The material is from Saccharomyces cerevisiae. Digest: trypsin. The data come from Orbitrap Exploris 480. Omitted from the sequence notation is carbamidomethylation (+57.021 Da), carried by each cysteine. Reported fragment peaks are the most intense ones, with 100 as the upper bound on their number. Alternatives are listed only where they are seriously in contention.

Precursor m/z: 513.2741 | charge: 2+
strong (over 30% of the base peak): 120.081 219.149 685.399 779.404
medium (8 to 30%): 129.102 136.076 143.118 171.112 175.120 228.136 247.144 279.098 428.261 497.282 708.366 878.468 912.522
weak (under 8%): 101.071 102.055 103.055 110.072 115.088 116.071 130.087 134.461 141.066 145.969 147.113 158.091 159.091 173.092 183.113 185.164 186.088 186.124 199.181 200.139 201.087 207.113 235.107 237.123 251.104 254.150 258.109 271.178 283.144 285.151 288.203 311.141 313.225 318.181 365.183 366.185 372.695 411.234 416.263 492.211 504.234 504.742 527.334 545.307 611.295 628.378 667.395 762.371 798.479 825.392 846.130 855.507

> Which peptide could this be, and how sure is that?
FVAYEQIR
Confidence in the match: almost certain

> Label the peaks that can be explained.
imm Q (101.071), imm E (102.055), imm F (120.081), imm Y (136.076), internal-VA-CO (143.118), y1-NH3 (158.091), internal-VA (171.112), y1 (175.120), internal-AY-CO (207.113), a2 (219.149), internal-AY (235.107), b2 (247.144), internal-EQ (258.109), y2-NH3 (271.178), y2 (288.203), b3 (318.181), y3 (416.263), internal-AYEQ (492.211), y4 (545.307), y5 (708.366), y6-NH3 (762.371), y6 (779.404), y7 (878.468)

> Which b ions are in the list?
b2 and b3.

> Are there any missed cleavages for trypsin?
Zero.

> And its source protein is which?
Mitochondrial carrier protein LEU5 (LEU5, P38702), residues 113 to 120.

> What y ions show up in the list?
y1, y2, y3, y4, y5, y6 and y7.